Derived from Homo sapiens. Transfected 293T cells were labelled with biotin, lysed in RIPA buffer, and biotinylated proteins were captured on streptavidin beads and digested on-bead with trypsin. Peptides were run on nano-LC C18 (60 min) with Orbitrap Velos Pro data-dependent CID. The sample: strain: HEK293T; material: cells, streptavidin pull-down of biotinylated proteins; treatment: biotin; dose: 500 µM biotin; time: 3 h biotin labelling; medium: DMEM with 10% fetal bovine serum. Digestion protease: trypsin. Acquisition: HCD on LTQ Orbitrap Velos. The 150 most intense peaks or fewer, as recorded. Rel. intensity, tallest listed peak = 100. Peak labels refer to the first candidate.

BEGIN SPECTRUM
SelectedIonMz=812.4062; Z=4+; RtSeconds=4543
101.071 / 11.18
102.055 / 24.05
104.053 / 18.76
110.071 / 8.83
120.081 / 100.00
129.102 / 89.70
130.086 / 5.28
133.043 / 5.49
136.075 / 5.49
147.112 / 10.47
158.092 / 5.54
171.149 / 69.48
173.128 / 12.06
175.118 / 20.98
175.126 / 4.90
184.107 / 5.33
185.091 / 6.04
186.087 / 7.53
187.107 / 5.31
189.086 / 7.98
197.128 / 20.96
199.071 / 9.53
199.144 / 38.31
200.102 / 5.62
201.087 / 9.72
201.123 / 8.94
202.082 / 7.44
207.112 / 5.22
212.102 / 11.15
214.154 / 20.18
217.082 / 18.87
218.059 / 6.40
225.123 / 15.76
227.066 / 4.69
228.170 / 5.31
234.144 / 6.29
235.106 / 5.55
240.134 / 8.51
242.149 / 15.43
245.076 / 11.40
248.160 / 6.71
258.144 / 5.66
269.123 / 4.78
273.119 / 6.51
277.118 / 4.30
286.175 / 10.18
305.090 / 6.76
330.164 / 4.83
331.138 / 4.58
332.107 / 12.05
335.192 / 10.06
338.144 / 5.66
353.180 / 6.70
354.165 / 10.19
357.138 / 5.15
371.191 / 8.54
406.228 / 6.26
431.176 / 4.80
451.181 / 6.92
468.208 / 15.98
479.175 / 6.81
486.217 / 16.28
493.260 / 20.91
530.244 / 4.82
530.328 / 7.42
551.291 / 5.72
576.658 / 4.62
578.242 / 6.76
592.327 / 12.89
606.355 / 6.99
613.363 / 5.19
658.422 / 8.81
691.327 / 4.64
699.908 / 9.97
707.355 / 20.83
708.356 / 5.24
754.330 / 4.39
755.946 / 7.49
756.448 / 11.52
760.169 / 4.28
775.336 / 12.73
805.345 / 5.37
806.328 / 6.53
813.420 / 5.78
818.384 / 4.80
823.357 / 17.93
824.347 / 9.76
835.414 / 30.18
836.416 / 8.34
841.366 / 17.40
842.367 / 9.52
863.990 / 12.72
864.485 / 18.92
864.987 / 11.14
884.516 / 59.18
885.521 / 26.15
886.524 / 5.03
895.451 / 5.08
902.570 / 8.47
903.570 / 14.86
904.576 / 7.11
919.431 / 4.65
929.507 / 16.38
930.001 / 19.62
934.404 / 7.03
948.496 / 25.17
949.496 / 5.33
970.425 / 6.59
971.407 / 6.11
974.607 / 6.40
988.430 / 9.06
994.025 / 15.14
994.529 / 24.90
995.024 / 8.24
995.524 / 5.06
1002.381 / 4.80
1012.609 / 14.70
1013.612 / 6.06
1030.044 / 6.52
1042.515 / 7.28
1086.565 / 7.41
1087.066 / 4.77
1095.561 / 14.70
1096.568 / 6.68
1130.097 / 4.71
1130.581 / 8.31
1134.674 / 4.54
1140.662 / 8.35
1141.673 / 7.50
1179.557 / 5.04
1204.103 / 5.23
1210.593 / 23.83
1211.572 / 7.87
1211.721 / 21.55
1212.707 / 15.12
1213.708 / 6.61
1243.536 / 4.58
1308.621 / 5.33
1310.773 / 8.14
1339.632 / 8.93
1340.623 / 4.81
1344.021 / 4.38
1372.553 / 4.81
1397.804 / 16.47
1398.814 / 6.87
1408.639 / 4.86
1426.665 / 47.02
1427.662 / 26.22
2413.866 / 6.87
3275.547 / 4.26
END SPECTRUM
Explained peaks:
ion	m/z
y(1) +R	175.118
y(4) +LLE	530.328
y(5) +K	658.422
y(7) +PE	884.516
y(8) +K	1012.609
y(9) +Q	1140.662
y(10)++ +A	606.355
y(11) +V	1310.773
y(12) +S	1397.804
y(13)++ +L	755.946
y(15)++ +SE	863.990
y(16)++ +M	929.507
y(17)++ +E	994.025
y(19)++ +NA	1086.565
b(2) +QL	242.149
b(3) +E	371.191
b(4) +D	486.217
b(7) +PNG	754.330
b(8) +S	841.366
b(9) +F	988.430
y(1)-NH3	158.092
b(2)-NH3	225.123
b(3)-H2O	353.180
b(3)-NH3	354.165
b(4)-H2O	468.208
b(8)-H2O	823.357
b(8)-NH3	824.347
b(9)-H2O	970.425
b(9)-NH3	971.407
b(13)-NH3	1372.553
a(1)	101.071
a(2)	214.154
int. SVA-H2O	240.134
int. SVA	258.144
int. PNG	269.123
int. SNA	273.119
int. SEL	330.164
imm(E)	102.055
imm(M)	104.053
imm(F)	120.081
y(13)++ isotope	756.448
b(8) isotope	842.367
y(15)++ isotope	864.485
y(15)++ 2nd isotope	864.987
y(7) isotope	885.521
y(7) 2nd isotope	886.524
y(16)++ isotope	930.001
y(17)++ isotope	994.529
y(17)++ 2nd isotope	995.024
y(17)++ 3rd isotope	995.524
y(8) isotope	1013.612
y(19)++ isotope	1087.066
y(9) isotope	1141.673
y(12) isotope	1398.814
Sequence: QLEDPNGSFSNAEMSELSVAQKPEKLLER (secure, 99%)
PTMs: none
Calculated monoisotopic mass: 3245.5874 Da
Precursor error: +2.5 ppm
Bond coverage: 20 of 28
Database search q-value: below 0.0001
Taxon: Homo sapiens
Order not shown by the fragments: Q1-L2, P5-G7, N11-A12, S15-E16, P23-E24, L26-E28
Probable co-eluting peptide: VVSEDFLQDVSASTK/2 at m/z 812.90, with y(1) 147.112, b(2) 199.144, y(2) 248.160, b(3) 286.175, y(3) 335.192, y(4) 406.228, y(5) 493.260, b(5) 530.244, y(6) 592.327, y(7) 707.355, y(8) 835.414, y(9) 948.496, y(10) 1095.561, y(11) 1210.593, y(12) 1339.632, y(13) 1426.665